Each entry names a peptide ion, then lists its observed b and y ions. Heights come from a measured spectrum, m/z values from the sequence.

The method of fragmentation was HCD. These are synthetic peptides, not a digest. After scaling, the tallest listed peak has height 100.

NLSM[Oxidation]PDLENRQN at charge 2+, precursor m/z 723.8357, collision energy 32
ion 133.06: 1 "y1"
ion 228.13: 24 "b2"
ion 261.12: 1 "y2"
ion 315.17: 8 "b3"
ion 417.22: 2 "y3"
ion 462.20: 3 "b4"
ion 493.24: 15 "y8++"
ion 531.26: 11 "y4"
ion 566.76: 3 "y9++"
ion 660.31: 11 "y5"
ion 773.39: 16 "y6"
ion 888.42: 5 "y7"
ion 985.47: 100 "y8"
ion 1132.51: 10 "y9"
ion 1219.54: 12 "y10"

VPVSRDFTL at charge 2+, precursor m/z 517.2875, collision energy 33
ion 132.10: 16 "y1"
ion 197.13: 25 "b2"
ion 233.15: 12 "y2"
ion 296.20: 1 "b3"
ion 326.18: 1 "y5++"
ion 327.68: 1 "b6++"
ion 380.22: 3 "y3"
ion 383.23: 1 "b4"
ion 401.22: 1 "b7++"
ion 451.74: 2 "b8++"
ion 467.75: 100 "y8++"
ion 539.33: 1 "b5"
ion 651.35: 3 "y5"
ion 654.36: 3 "b6"
ion 738.38: 82 "y6"
ion 801.43: 4 "b7"
ion 837.45: 83 "y7"
ion 902.47: 4 "b8"
ion 934.50: 63 "y8"

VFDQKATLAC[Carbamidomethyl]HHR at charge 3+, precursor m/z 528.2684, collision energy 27
ion 175.12: 6 "y1"
ion 225.12: 1 "y3++"
ion 247.14: 12 "b2"
ion 305.14: 4 "y4++"
ion 312.18: 7 "y2"
ion 340.66: 5 "y5++"
ion 362.17: 4 "b3"
ion 397.20: 3 "y6++"
ion 447.72: 3 "y7++"
ion 449.24: 9 "y3"
ion 483.24: 9 "y8++"
ion 547.29: 14 "y9++"
ion 609.27: 9 "y4"
ion 611.32: 20 "y10++"
ion 668.83: 100 "y11++"
ion 680.30: 11 "y5"
ion 704.84: 1 "b12++"
ion 742.36: 54 "y12++"
ion 790.41: 1 "b7"
ion 793.39: 4 "y6"
ion 894.44: 6 "y7"
ion 903.49: 1 "b8"
ion 965.47: 6 "y8"

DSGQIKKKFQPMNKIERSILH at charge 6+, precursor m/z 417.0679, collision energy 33
ion 156.08: 100 "y1"
ion 203.07: 5 "b2"
ion 269.16: 10 "y2"
ion 289.84: 3 "y7+++"
ion 313.19: 4 "y5++"
ion 332.54: 3 "y8+++"
ion 370.55: 3 "y9+++"
ion 377.71: 24 "y6++"
ion 379.21: 1 "b7++"
ion 414.23: 3 "y10+++"
ion 434.26: 35 "y7++"
ion 446.58: 24 "y11+++"
ion 469.28: 4 "y4"
ion 498.30: 10 "y8++"
ion 516.80: 1 "b9++"
ion 538.29: 2 "y13+++"
ion 555.32: 15 "y9++"
ion 580.99: 2 "y14+++"
ion 620.85: 6 "y10++"
ion 623.69: 3 "y15+++"
ion 625.38: 2 "y5"
ion 666.39: 3 "y16+++"
ion 669.37: 14 "y11++"
ion 754.42: 5 "y6"
ion 806.94: 2 "y13++"
ion 867.50: 4 "y7"

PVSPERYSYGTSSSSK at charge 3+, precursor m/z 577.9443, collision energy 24
ion 147.11: 1 "y1"
ion 197.13: 17 "b2"
ion 234.14: 1 "y2"
ion 284.16: 7 "b3"
ion 321.18: 1 "y3"
ion 333.68: 1 "b6++"
ion 408.21: 1 "y4"
ion 408.69: 1 "y8++"
ion 415.21: 1 "b7++"
ion 458.73: 1 "b8++"
ion 495.24: 1 "y5"
ion 540.26: 1 "b9++"
ion 568.77: 1 "b10++"
ion 596.29: 1 "y6"
ion 611.79: 1 "y11++"
ion 619.30: 1 "b11++"
ion 653.31: 2 "y7"
ion 662.81: 1 "b12++"
ion 676.31: 1 "y12++"
ion 706.33: 1 "b13++"
ion 724.84: 22 "y13++"
ion 768.35: 100 "y14++"
ion 816.37: 1 "y8"
ion 817.89: 18 "y15++"
ion 903.41: 1 "y9"
ion 916.45: 1 "b8"
ion 1066.47: 1 "y10"

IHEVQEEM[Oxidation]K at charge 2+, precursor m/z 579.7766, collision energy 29
ion 147.11: 6 "y1"
ion 251.15: 65 "b2"
ion 294.15: 12 "y2"
ion 380.19: 25 "b3"
ion 423.19: 4 "y3"
ion 479.26: 7 "b4"
ion 523.23: 100 "y8++"
ion 552.23: 5 "y4"
ion 607.32: 2 "b5"
ion 680.29: 8 "y5"
ion 736.36: 2 "b6"
ion 779.36: 23 "y6"
ion 865.41: 6 "b7"
ion 908.40: 70 "y7"
ion 1012.44: 2 "b8"
ion 1045.46: 2 "y8"

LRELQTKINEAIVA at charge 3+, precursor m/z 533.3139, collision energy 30
ion 189.12: 62 "y2"
ion 270.19: 8 "b2"
ion 491.81: 3 "b8++"
ion 512.32: 15 "b4"
ion 548.83: 8 "b9++"
ion 613.35: 53 "b10++"
ion 640.38: 57 "b5"
ion 648.87: 100 "b11++"
ion 705.41: 82 "b12++"
ion 741.43: 28 "b6"
ion 754.94: 7 "b13++"
ion 869.52: 14 "b7"
ion 982.60: 11 "b8"
ion 1096.65: 4 "b9"

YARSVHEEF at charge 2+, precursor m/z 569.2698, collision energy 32
ion 166.09: 26 "y1"
ion 235.11: 1 "b2"
ion 295.13: 2 "y2"
ion 357.69: 91 "b6++"
ion 391.21: 4 "b3"
ion 422.21: 100 "b7++"
ion 424.17: 3 "y3"
ion 478.24: 8 "b4"
ion 486.73: 98 "b8++"
ion 487.74: 2 "y8++"
ion 561.23: 9 "y4"
ion 577.31: 27 "b5"
ion 714.37: 63 "b6"
ion 843.41: 22 "b7"
ion 903.43: 3 "y7"
ion 972.45: 3 "b8"
ion 974.47: 3 "y8"

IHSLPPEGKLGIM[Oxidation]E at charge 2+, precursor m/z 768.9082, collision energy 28
ion 148.06: 19 "y1"
ion 251.15: 41 "b2"
ion 295.10: 7 "y2"
ion 338.18: 31 "b3"
ion 451.27: 24 "b4"
ion 543.78: 7 "y10++"
ion 695.38: 3 "b13++"
ion 712.37: 7 "y13++"
ion 989.50: 8 "y9"
ion 1086.55: 100 "y10"
ion 1199.63: 5 "y11"
ion 1286.67: 19 "y12"

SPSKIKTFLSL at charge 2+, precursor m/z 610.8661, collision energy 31
ion 132.10: 100 "y1"
ion 185.09: 60 "b2"
ion 219.13: 97 "y2"
ion 272.12: 20 "b3"
ion 501.80: 85 "b9++"
ion 513.30: 44 "b5"
ion 545.32: 53 "b10++"
ion 567.35: 43 "y10++"
ion 708.43: 32 "y6"
ion 821.51: 42 "y7"
ion 889.51: 31 "b8"
ion 949.61: 23 "y8"
ion 1002.60: 56 "b9"
ion 1036.64: 39 "y9"